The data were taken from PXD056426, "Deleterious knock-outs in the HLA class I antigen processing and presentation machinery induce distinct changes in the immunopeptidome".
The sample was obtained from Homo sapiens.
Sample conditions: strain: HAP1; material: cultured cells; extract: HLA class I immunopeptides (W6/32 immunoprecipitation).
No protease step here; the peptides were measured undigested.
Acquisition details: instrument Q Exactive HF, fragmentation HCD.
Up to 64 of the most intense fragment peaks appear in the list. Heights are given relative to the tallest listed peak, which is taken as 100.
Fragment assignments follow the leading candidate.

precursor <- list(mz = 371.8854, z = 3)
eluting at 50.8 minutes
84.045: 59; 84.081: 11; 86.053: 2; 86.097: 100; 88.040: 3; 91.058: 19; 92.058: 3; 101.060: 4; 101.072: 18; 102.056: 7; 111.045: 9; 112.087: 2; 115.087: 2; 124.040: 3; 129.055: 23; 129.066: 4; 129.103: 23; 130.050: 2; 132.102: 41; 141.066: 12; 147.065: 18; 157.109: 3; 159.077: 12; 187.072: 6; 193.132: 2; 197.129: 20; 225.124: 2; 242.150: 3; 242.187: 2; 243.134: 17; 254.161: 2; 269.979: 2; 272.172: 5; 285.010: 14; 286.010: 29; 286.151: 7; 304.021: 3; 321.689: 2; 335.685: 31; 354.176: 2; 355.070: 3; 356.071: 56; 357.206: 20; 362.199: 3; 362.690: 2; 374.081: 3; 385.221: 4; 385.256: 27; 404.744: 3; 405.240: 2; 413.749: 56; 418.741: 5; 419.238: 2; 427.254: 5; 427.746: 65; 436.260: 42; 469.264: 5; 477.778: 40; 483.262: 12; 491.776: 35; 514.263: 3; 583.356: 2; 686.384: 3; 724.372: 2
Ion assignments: {"imm(L/I)": 86.097, "b7²⁺": 427.746, "imm(E-H2O)": 84.045, "y1": 132.102, "b8²⁺": 491.776, "b5²⁺": 335.685, "imm(Q)": 101.072, "y2-NH3": 243.134, "b8-NH3²⁺": 483.262, "b2": 286.151, "imm(E)": 102.056, "b7-H2O²⁺": 418.741, "y4-NH3": 427.254, "b3": 385.221, "b4": 514.263, "y2-H2O": 242.150, "b6-H2O²⁺": 362.199, "b6-NH3²⁺": 362.690, "b7-NH3²⁺": 419.238, "imm(R-NH3)": 112.087, "b6-NH3": 724.372, "y5-NH3": 583.356}
Candidate peptides: {"REVERALQL": "almost certain, 99%"}
Mods: none
Precursor mass error: +3.7 ppm
Bond coverage: 6 of 8
Source protein: Protein fem-1 homolog A (FEM1A, Q9BSK4)
Position in protein: 473-481
Species: Homo sapiens
Measured neutral mass: 1112.634 Da